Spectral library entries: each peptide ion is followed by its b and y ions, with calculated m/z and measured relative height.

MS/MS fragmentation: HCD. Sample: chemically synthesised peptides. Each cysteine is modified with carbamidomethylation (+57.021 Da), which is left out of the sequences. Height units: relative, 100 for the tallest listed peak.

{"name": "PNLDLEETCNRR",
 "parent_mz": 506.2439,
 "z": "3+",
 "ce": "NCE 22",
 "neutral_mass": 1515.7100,
 "data": [[212.103, 28, "b2"], [325.187, 7, "b3"], [353.674, 7, "y5²⁺"], [418.196, 8, "y6²⁺"], [440.214, 5, "b4"], [482.717, 9, "y7²⁺"], [539.259, 26, "y8²⁺"], [596.772, 44, "y9²⁺"], [653.314, 90, "y10²⁺"], [682.341, 2, "b6"], [710.336, 100, "y11²⁺"], [811.383, 1, "b7"]]}

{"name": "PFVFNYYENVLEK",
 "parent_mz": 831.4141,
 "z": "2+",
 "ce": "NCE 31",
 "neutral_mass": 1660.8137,
 "data": [[147.113, 7, "y1"], [245.128, 100, "b2"], [276.155, 9, "y2"], [344.197, 37, "b3"], [389.239, 13, "y3"], [488.308, 5, "y4"], [491.265, 7, "b4"], [602.351, 12, "y5"], [605.308, 5, "b5"], [731.393, 12, "y6"], [768.372, 7, "b6"], [894.457, 27, "y7"], [1057.520, 19, "y8"], [1060.477, 3, "b8"], [1171.563, 23, "y9"], [1174.520, 4, "b9"], [1273.589, 4, "b10"], [1318.631, 35, "y10"], [1417.700, 17, "y11"], [1564.768, 3, "y12"]]}

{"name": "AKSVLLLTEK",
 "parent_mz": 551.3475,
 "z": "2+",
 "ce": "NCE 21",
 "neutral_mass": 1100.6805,
 "data": [[147.113, 4, "y1"], [200.139, 54, "b2"], [276.155, 2, "y2"], [287.171, 6, "b3"], [377.203, 8, "y3"], [386.240, 7, "b4"], [490.287, 8, "y4"], [499.324, 8, "b5"], [515.829, 11, "y9²⁺"], [603.371, 11, "y5"], [612.408, 5, "b6"], [716.455, 18, "y6"], [725.492, 5, "b7"], [815.524, 12, "y7"], [826.540, 1, "b8"], [902.556, 100, "y8"], [955.582, 3, "b9"]]}

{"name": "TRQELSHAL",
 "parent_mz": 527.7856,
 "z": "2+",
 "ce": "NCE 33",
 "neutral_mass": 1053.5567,
 "data": [[132.102, 5, "y1"], [203.139, 12, "y2"], [258.156, 3, "b2"], [314.674, 1, "b5²⁺"], [340.198, 12, "y3"], [358.190, 3, "b6²⁺"], [386.215, 1, "b3"], [426.720, 100, "b7²⁺"], [427.230, 40, "y4"], [462.238, 50, "b8²⁺"], [477.262, 1, "y8²⁺"], [515.257, 14, "b4"], [540.314, 2, "y5"], [628.341, 22, "b5"], [669.357, 1, "y6"], [715.373, 98, "b6"], [797.415, 2, "y7"], [852.432, 14, "b7"], [923.469, 1, "b8"]]}

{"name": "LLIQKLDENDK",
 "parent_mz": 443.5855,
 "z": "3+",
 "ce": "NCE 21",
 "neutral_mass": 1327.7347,
 "data": [[147.113, 3, "y1"], [227.175, 20, "b2"], [431.219, 2, "y7²⁺"], [495.249, 8, "y8²⁺"], [551.791, 100, "y9²⁺"], [608.333, 36, "y10²⁺"], [620.252, 2, "y5"], [733.336, 2, "y6"], [861.431, 5, "y7"]]}

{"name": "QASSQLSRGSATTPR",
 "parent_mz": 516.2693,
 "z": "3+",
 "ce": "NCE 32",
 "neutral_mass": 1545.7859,
 "data": [[175.119, 3, "y1"], [200.103, 5, "b2"], [272.172, 4, "y2"], [287.135, 1, "b3"], [373.219, 3, "y3"], [374.167, 2, "b4"], [423.233, 7, "y8²⁺"], [458.236, 1, "b9²⁺"], [466.749, 41, "y9²⁺"], [474.267, 9, "y4"], [523.291, 67, "y10²⁺"], [545.304, 6, "y5"], [587.320, 35, "y11²⁺"], [615.310, 1, "b6"], [630.836, 34, "y12²⁺"], [632.336, 3, "y6"], [674.352, 100, "y13²⁺"], [689.358, 8, "y7"], [709.871, 23, "y14²⁺"], [915.464, 2, "b9"]]}

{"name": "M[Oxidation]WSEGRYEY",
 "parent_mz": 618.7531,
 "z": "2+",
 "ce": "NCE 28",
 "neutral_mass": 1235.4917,
 "data": [[182.081, 12, "y1"], [311.124, 1, "y2"], [334.122, 26, "b2"], [382.163, 1, "b6²⁺"], [421.154, 6, "b3"], [463.695, 2, "b7²⁺"], [474.187, 1, "y3"], [528.216, 11, "b8²⁺"], [545.235, 1, "y8²⁺"], [630.288, 1, "y4"], [687.310, 22, "y5"], [763.319, 3, "b6"], [816.352, 25, "y6"], [903.384, 100, "y7"], [926.383, 3, "b7"], [1055.425, 5, "b8"], [1089.464, 16, "y8"]]}

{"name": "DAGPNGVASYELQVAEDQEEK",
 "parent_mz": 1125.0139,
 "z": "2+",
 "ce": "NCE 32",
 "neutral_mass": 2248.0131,
 "data": [[147.113, 4, "y1"], [187.071, 3, "b2"], [244.093, 5, "b3"], [276.155, 14, "y2"], [405.198, 7, "y3"], [455.188, 5, "b5"], [512.210, 14, "b6"], [533.257, 30, "y4"], [611.278, 19, "b7"], [648.284, 46, "y5"], [682.315, 8, "b8"], [777.326, 42, "y6"], [848.363, 100, "y7"], [947.432, 51, "y8"], [1003.471, 6, "y18²⁺"], [1061.453, 4, "b11"], [1075.490, 25, "y9"], [1188.574, 39, "y10"], [1317.617, 32, "y11"], [1480.680, 25, "y12"], [1567.712, 47, "y13"], [1638.749, 69, "y14"], [1737.818, 9, "y15"], [1794.839, 9, "y16"]]}

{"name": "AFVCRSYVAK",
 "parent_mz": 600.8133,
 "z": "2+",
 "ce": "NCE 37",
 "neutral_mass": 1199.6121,
 "data": [[147.113, 67, "y1"], [218.150, 66, "y2"], [219.113, 44, "b2"], [317.218, 10, "y3"], [318.181, 6, "b3"], [442.226, 1, "y7²⁺"], [491.761, 7, "y8²⁺"], [565.295, 10, "y9²⁺"], [567.314, 2, "y5"], [634.313, 12, "b5"], [721.345, 30, "b6"], [723.415, 6, "y6"], [883.445, 43, "y7"], [884.408, 100, "b7"], [982.514, 56, "y8"], [983.477, 66, "b8"], [1054.514, 28, "b9"], [1129.582, 4, "y9"]]}

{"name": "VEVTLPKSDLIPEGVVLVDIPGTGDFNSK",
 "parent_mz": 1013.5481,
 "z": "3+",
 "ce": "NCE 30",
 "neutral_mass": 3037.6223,
 "data": [[147.113, 1, "y1"], [229.118, 7, "b2"], [234.145, 2, "y2"], [328.187, 9, "b3"], [348.188, 3, "y3"], [429.234, 4, "b4"], [461.717, 5, "y9²⁺"], [495.256, 7, "y4"], [518.259, 1, "y10²⁺"], [542.318, 11, "b5"], [598.350, 2, "b11²⁺"], [610.283, 1, "y5"], [639.371, 1, "b6"], [646.877, 1, "b12²⁺"], [667.305, 5, "y6"], [711.398, 1, "b13²⁺"], [739.909, 13, "b14²⁺"], [767.466, 9, "b7"], [789.443, 17, "b15²⁺"], [809.428, 14, "y16²⁺"], [825.374, 4, "y8"], [838.977, 9, "b16²⁺"], [854.498, 2, "b8"], [895.519, 2, "b17²⁺"], [922.427, 100, "y9"], [969.525, 2, "b9"], [1035.510, 13, "y10"], [1082.609, 5, "b10"], [1150.537, 21, "y11"], [1195.693, 43, "b11"], [1249.606, 17, "y12"], [1362.690, 10, "y13"], [1421.789, 2, "b13"], [1461.758, 3, "y14"], [1478.810, 2, "b14"], [1577.879, 3, "b15"], [1676.947, 2, "b16"]]}

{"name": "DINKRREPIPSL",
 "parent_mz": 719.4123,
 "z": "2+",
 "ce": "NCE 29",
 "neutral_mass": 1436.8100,
 "data": [[132.102, 9, "y1"], [219.134, 15, "y2"], [229.118, 2, "b2"], [316.187, 43, "y3"], [456.754, 9, "b7²⁺"], [484.288, 2, "y8²⁺"], [526.324, 5, "y5"], [548.335, 7, "y9²⁺"], [561.823, 17, "b9²⁺"], [605.357, 9, "y10²⁺"], [627.357, 2, "b5"], [661.899, 100, "y11²⁺"], [783.458, 8, "b6"], [811.467, 2, "y7"], [912.501, 3, "b7"]]}